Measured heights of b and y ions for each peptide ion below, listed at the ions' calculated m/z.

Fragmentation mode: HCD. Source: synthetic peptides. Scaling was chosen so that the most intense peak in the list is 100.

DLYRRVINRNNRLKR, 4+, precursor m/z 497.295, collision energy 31
(175.1190, 91) [y1] (229.1183, 11) [b2] (286.7032, 5) [y4++] (343.7246, 10) [y5++] (352.6956, 19) [b5++]
(396.2316, 8) [b9+++] (416.2980, 12) [y3] (434.2459, 4) [b10+++] (458.7718, 10) [b7++] (472.2603, 16) [b11+++]
(515.7933, 10) [b8++] (524.2939, 18) [b12+++] (561.9886, 6) [b13+++] (604.6870, 100) [b14+++] (641.8943, 10) [y10++]

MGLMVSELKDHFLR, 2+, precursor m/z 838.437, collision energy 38
(175.1190, 36) [y1] (189.0692, 38) [b2] (288.2030, 8) [y2] (302.1533, 100) [b3] (433.1938, 5) [b4]
(435.2714, 10) [y3] (464.7718, 5) [y7++] (572.3303, 90) [y4] (572.8091, 5) [y9++] (687.3573, 20) [y5]
(815.4523, 21) [y6] (928.5363, 25) [y7] (1057.5789, 13) [y8] (1144.6110, 78) [y9] (1243.6793, 32) [y10]
(1374.7198, 14) [y11]

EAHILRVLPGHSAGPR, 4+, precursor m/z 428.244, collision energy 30
(136.5895, 1) [y2++] (175.1190, 5) [y1] (200.6188, 1) [y4++] (201.0870, 3) [b2] (244.1348, 4) [y5++]
(260.1367, 1) [y8+++] (272.1717, 6) [y2] (312.6642, 16) [y6++] (329.1932, 37) [y3] (338.1459, 9) [b3]
(341.1750, 2) [y7++] (360.7112, 3) [b6++] (382.8879, 3) [y11+++] (389.7014, 22) [y8++] (400.2303, 52) [y4]
(408.5718, 7) [b11+++] (410.2454, 3) [b7++] (420.5826, 19) [y12+++] (437.5825, 3) [b12+++] (446.2434, 3) [y9++]
(451.2299, 2) [b4] (458.2773, 43) [y13+++] (466.7874, 7) [b8++] (480.2686, 1) [b14+++] (487.2623, 100) [y5]
(503.9636, 35) [y14+++] (515.3138, 1) [b9++] (527.6426, 6) [y15+++] (543.8246, 14) [b10++] (612.3540, 1) [b11++]
(624.3212, 2) [y6] (630.3702, 8) [y12++] (681.3427, 3) [y7] (686.9122, 5) [y13++] (778.3954, 4) [y8]
(819.4835, 1) [b7] (932.5676, 2) [b8] (1086.6418, 1) [b10]